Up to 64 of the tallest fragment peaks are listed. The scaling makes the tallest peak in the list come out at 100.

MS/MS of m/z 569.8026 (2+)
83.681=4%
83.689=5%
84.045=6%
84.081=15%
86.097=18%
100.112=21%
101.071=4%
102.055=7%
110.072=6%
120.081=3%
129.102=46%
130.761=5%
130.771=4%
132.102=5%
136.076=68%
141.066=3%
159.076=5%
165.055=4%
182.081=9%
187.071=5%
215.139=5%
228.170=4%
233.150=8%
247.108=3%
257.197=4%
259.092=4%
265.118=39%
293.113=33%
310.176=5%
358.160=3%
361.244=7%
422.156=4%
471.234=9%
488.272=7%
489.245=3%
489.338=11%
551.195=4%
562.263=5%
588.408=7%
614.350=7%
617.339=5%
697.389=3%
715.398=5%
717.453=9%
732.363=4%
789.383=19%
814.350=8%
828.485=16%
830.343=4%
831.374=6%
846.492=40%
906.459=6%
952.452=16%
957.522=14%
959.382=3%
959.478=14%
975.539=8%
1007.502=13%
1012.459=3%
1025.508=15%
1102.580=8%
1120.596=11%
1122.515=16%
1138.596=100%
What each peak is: 84.045: E-H2O immonium, 84.081: K-NH3 immonium, 86.097: L/I immonium, 102.055: E immonium, 132.102: y1, 136.076: Y immonium, 215.139: y2-H2O, 228.170: internal VK, 233.150: y2, 257.197: internal KK, 259.092: internal EE, 265.118: a2, 293.113: b2, 358.160: internal EEV, 361.244: y3, 422.156: b3, 488.272: y8++, 489.338: y4, 551.195: b4, 588.408: y5, 717.453: y6, 828.485: y7-H2O, 846.492: y7, 906.459: b7, 957.522: y8-H2O, 975.539: y8, 1007.502: b8, 1138.596: p
Interpretation: YEEEVKKTL (prob. 99%)
Calculated monoisotopic mass: 1137.5918 Da
Matched intensity: 61%
Bond coverage: 8 of 8
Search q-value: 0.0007
Species: Homo sapiens
Precursor neutral mass: 1137.591 Da

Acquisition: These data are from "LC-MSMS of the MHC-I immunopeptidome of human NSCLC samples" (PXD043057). The sample material stems from Homo sapiens. Sample conditions: material: lung tumor tissue; clinical group: non-small cell lung carcinoma; extract: MHC class I immunoprecipitation (W6/32), eluted peptides. No protease was used to prepare these peptides. Recorded on orbitrap.